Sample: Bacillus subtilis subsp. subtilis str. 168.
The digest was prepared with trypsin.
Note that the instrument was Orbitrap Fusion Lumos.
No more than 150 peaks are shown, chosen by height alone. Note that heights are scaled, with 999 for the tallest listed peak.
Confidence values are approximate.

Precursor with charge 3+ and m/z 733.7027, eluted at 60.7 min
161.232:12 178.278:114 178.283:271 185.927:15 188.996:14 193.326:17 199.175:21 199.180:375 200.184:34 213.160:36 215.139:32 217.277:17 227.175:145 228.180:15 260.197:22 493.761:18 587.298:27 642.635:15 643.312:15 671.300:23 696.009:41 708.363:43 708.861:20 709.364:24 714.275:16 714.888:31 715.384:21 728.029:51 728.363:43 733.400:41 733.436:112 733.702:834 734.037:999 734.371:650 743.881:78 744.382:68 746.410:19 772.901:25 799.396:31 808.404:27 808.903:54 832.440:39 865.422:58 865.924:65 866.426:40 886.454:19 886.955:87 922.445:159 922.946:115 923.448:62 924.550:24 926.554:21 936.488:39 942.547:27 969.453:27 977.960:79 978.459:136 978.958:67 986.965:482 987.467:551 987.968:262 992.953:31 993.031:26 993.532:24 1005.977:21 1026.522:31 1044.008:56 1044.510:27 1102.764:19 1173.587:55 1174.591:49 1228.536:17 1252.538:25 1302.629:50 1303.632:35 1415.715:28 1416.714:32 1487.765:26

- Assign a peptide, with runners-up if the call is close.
  LIENNEALEFGHSLEDQIK (99%)

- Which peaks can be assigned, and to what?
  260.197 -> y2, 832.440 -> y7, 587.298 -> y10++, 1302.629 -> y11, 1415.715 -> y12, 708.363 -> y12++, 743.881 -> y13++, 808.404 -> y14++, 865.422 -> y15++, 922.445 -> y16++, 986.965 -> y17++, 696.009 -> y18+++, 227.175 -> b2, 1173.587 -> b10, 643.312 -> y11-NH3++, 799.396 -> y14-H2O++, 977.960 -> y17-H2O++, 978.459 -> y17-NH3++, 199.180 -> a2, 728.029 -> precursor-NH3+++, 733.702 -> precursor+++, 200.184 -> a2 iso1, 228.180 -> b2 iso1, 708.861 -> y12++ iso1, 709.364 -> y12++ iso2, 728.363 -> precursor-NH3+++ iso1, 734.037 -> precursor+++ iso1, 734.371 -> precursor+++ iso2, 744.382 -> y13++ iso1, 865.924 -> y15++ iso1, 866.426 -> y15++ iso2, 922.946 -> y16++ iso1, 923.448 -> y16++ iso2, 978.958 -> y17-NH3++ iso1, 987.467 -> y17++ iso1, 987.968 -> y17++ iso2, 1174.591 -> b10 iso1, 1303.632 -> y11 iso1, 1416.714 -> y12 iso1